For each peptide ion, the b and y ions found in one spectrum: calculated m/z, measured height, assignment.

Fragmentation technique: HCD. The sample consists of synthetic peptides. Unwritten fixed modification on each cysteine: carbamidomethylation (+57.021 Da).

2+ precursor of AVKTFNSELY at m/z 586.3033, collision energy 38
171.113 12 b2
182.081 100 y1
295.165 27 y2
299.208 4 b3
331.187 2 b6^2
400.255 9 b4
547.324 4 b5
661.367 8 b6
748.399 7 b7
877.441 12 b8
1001.494 4 y8

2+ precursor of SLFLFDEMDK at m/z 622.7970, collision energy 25
147.113 4 y1
201.123 58 b2
262.140 3 y2
348.192 48 b3
392.663 2 y6^2
393.180 4 y3
461.276 10 b4
522.223 7 y4
522.739 29 y8^2
608.344 3 b5
637.250 20 y5
784.318 95 y6
897.402 67 y7
1044.471 100 y8

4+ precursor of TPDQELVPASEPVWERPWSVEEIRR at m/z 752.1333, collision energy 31
175.119 8 y1
199.108 5 b2
222.656 2 y3^2
287.177 2 y4^2
314.135 5 b3
442.193 6 b4
443.246 1 y10^3
571.236 9 b5
573.347 1 y4
581.309 1 y13^3
586.315 1 y9^2
613.660 19 y14^3
656.674 1 y15^3
664.365 2 y10^2
684.320 10 b6
685.685 3 y16^3
702.389 1 y5
709.364 2 y17^3
728.886 1 y11^2
741.715 100 y18^3
774.738 16 y19^3
783.388 11 b7
812.432 3 y20^3
821.926 3 y12^2
855.447 3 y21^3
871.460 2 y13^2
898.133 2 y22^3
919.987 15 y14^2
936.475 1 y23^3
944.471 1 b24^3
951.478 1 b9
984.508 1 y15^2
1028.024 4 y16^2
1063.542 3 y17^2
1112.069 13 y18^2
1161.603 1 y19^2
1167.553 1 b11

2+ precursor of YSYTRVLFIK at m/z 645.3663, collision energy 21
147.113 87 y1
260.197 46 y2
407.265 41 y3
515.771 34 b8^2
563.835 7 y9^2
572.313 9 b9^2
883.467 49 b7
1030.536 85 b8
1039.630 12 y8
1143.620 100 b9

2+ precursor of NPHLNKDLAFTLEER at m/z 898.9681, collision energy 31
175.119 9 y1
212.103 1 b2
304.162 12 y2
349.162 14 b3
433.204 2 y3
462.246 5 b4
546.288 2 y4
647.336 6 y5
668.349 1 y11^2
704.384 1 b6
724.891 5 y12^2
793.420 100 y13^2
841.947 14 y14^2
865.441 12 y7
978.525 18 y8
1093.552 19 y9
1221.647 10 y10
1335.690 35 y11
1448.774 17 y12
1585.833 4 y13

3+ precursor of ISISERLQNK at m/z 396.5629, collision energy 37
131.081 2 y2^2
147.113 37 y1
201.123 26 b2
261.156 15 y2
389.214 4 y3
437.741 11 y7^2
494.283 4 y8^2
502.298 5 y4
537.799 5 y9^2
658.399 13 y5
686.383 5 b6
787.442 17 y6
874.474 100 y7

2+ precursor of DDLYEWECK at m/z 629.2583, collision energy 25
147.113 6 y1
231.061 30 b2
307.143 21 y2
344.145 49 b3
376.158 1 y5^2
436.186 13 y3
457.689 4 y6^2
507.209 8 b4
514.231 12 y7^2
622.265 40 y4
636.251 7 b5
751.308 74 y5
822.330 2 b6
914.371 100 y6
951.373 2 b7
1027.455 17 y7
1111.404 1 b8
1142.482 1 y8

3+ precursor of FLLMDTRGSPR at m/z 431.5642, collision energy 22
175.119 1 y1
261.160 11 b2
272.172 1 y2
337.191 15 y6^2
374.244 1 b3
394.704 2 y7^2
416.225 1 y4
460.224 14 y8^2
516.766 100 y9^2
573.308 17 y10^2
620.311 1 b5

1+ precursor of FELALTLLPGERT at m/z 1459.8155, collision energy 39
276.167 21 y2
277.118 100 b2
390.202 92 b3
461.239 47 b4
559.283 40 y5
574.324 11 b5
672.367 10 y6
675.371 16 b6
785.452 14 y7
788.455 10 b7
1183.704 13 y11
1312.747 13 y12

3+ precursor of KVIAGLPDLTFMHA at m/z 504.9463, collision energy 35
227.114 100 y2
228.171 3 b2
253.115 3 y4^2
303.639 4 y5^2
341.255 9 b3
358.154 35 y3
360.181 1 y6^2
412.292 8 b4
466.221 65 y8^2
469.313 57 b5
504.808 2 b10^2
505.223 35 y4
582.397 95 b6
606.270 52 y5
719.354 26 y6
794.477 37 b8
834.381 30 y7
907.561 5 b9
931.434 13 y8

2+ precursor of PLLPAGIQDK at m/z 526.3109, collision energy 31
147.113 1 y1
211.144 83 b2
262.140 2 y2
324.228 18 b3
364.701 11 y7^2
390.198 5 y3
421.243 4 y8^2
492.318 1 b5
503.282 1 y4
549.340 1 b6
560.304 7 y5
631.341 6 y6
728.394 100 y7
841.478 29 y8
954.562 7 y9

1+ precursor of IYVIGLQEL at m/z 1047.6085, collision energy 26
132.102 8 y1
261.145 3 y2
277.155 31 b2
376.223 90 b3
389.203 32 y3
489.307 23 b4
502.287 11 y4
546.329 100 b5
559.309 25 y5
659.413 63 b6
672.393 75 y6
771.461 25 y7
787.471 47 b7
916.514 57 b8